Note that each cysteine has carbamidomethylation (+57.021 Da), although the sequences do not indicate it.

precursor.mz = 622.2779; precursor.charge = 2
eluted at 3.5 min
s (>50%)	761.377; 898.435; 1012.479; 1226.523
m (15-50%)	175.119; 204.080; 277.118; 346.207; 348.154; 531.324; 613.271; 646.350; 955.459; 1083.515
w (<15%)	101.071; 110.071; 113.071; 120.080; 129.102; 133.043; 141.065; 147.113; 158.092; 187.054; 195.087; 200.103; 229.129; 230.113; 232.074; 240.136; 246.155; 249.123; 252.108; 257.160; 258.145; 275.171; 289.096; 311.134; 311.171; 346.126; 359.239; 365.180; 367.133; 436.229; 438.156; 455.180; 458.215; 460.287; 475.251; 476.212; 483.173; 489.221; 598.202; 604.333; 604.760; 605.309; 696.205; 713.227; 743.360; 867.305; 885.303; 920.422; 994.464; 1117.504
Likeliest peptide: CAGGHDDATLAR - near certain, 99%
Molecular formula: C48H78N18O19S; Theoretical neutral mass: 1242.5411 Da; Explained intensity: 62%; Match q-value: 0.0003; Measured neutral mass: 1242.541 Da
Fragment assignments: 110.071 is imm H, 133.043 is a1, 158.092 is y1-17, 175.119 is y1, 195.087 is int GH, 204.080 is a2, 229.129 is y2-17, 232.074 is b2, 246.155 is y2, 252.108 is int GGH, 289.096 is b3, 359.239 is y3, 367.133 is int GGHD, 455.180 is a5, 460.287 is y4, 483.173 is b5, 531.324 is y5, 598.202 is b6, 613.271 is parent-18(2+), 646.350 is y6, 713.227 is b7, 743.360 is y7-18, 761.377 is y7, 867.305 is b9-18, 898.435 is y8, 955.459 is y9, 994.464 is y10-18, 1012.479 is y10, 1083.515 is y11

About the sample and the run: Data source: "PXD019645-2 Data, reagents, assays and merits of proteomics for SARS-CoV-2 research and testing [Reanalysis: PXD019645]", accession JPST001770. Peptides were generated by digestion with trypsin. The mass spectrometer used for acquisition was Orbitrap Fusion Lumos.